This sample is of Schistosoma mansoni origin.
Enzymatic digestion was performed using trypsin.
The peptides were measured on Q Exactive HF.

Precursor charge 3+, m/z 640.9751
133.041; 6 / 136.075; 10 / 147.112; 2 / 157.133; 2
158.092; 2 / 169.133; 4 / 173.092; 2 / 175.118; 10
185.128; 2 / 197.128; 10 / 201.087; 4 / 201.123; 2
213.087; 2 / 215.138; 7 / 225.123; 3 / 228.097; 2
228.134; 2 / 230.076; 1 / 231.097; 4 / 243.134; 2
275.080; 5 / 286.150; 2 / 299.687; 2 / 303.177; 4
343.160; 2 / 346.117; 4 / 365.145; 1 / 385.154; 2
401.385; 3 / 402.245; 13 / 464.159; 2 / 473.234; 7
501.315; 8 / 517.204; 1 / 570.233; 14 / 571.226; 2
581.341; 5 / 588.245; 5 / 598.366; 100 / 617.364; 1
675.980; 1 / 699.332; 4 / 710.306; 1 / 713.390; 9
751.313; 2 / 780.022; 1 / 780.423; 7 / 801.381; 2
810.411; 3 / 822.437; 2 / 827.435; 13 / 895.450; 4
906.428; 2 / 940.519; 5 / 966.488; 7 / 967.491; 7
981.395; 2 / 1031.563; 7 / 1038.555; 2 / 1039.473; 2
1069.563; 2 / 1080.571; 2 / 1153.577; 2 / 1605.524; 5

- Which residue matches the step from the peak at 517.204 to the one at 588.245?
  Gap 71.041: alanine (A), residue mass 71.037.

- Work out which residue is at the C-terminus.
  R = arginine.

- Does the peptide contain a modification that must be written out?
  Yes. To be listed: carbamidomethylation on C3.

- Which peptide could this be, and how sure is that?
  ELC[Carbamidomethyl]NAYTELNDPVVQR
Conf.: 0.99
Not ruled out: none

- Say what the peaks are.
  y1 175.12 | y2 303.18 | y3 402.25 | y4 501.32 | y5 598.37 | y5 2+ 299.69 | y6 713.39 | y7 827.44 | y8 940.52 | y9 1069.56 | b2 243.13 | b4 517.20 | b5 588.25 | b6 751.31 | b8 981.40 | y1-NH3 158.09 | y2-NH3 286.15 | y5-NH3 581.34 | y7-NH3 810.41 | y10-NH3 1153.58 | b2-H2O 225.12 | b3-H2O 385.15 | b5-H2O 570.23 | a2 215.14 | int PV-CO 169.13 | int PV 197.13 | int DP 213.09 | int LN 228.13 | int ND 230.08 | int TE 231.10 | int C[Carbamidomethyl]N 275.08 | int LND 343.16 | int C[Carbamidomethyl]NA 346.12 | immonium C(cam) 133.04 | immonium Y 136.08
Probably co-isolated: EALADYETVIR, charge 2, m/z 640.33; its peaks: b2 201.09 | y5 617.36 | y6 780.42 | y7 895.45 | y8 966.49